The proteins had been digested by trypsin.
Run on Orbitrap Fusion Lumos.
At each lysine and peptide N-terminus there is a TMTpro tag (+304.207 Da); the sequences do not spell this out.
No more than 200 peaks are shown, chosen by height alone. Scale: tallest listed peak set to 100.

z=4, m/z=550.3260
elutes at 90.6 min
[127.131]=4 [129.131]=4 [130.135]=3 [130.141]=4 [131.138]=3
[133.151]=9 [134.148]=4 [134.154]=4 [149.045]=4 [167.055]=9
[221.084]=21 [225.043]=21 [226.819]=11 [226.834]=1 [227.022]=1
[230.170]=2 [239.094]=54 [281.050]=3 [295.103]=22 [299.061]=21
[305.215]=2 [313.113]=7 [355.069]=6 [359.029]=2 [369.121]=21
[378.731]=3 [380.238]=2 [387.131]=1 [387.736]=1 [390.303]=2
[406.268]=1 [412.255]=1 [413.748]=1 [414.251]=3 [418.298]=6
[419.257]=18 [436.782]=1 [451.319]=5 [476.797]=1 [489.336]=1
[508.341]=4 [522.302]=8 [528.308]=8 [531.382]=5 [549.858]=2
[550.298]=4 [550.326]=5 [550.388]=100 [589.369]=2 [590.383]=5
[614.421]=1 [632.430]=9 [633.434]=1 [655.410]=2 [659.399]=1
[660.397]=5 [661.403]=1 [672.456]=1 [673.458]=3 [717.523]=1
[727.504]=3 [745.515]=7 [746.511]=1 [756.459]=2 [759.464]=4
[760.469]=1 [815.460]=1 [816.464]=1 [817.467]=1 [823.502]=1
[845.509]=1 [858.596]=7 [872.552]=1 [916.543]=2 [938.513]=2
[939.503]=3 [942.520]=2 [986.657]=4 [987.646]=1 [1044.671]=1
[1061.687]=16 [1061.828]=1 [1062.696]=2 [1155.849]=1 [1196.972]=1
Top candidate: NVAAVIITGTMPAFGK (prob. 85%)
Chemical formula: C88[13C]14H170N20[15N]4O26S | Monoisotopic mass: 2197.2790 Da | Error: -1.9 ppm | Matched intensity: 18% | Backbone bonds with an ion: 10 of 15 | Measured neutral mass: 2197.275 Da
Matched peaks: 127.131 (reporter) | 129.131 (reporter) | 130.135 (reporter) | 130.141 (reporter) | 131.138 (reporter) | 133.151 (reporter) | 134.148 (reporter) | 134.154 (reporter) | 305.215 (cleaved tag) | 412.255 (y5 2+) | 419.257 (b1) | 451.319 (y1) | 508.341 (y2) | 528.308 (y7 2+) | 550.326 (precursor 4+) | 589.369 (b3) | 655.410 (y3) | 660.397 (b4) | 661.403 (b4 isotope) | 759.464 (b5) | 760.469 (b5 isotope) | 823.502 (y5) | 872.552 (b6)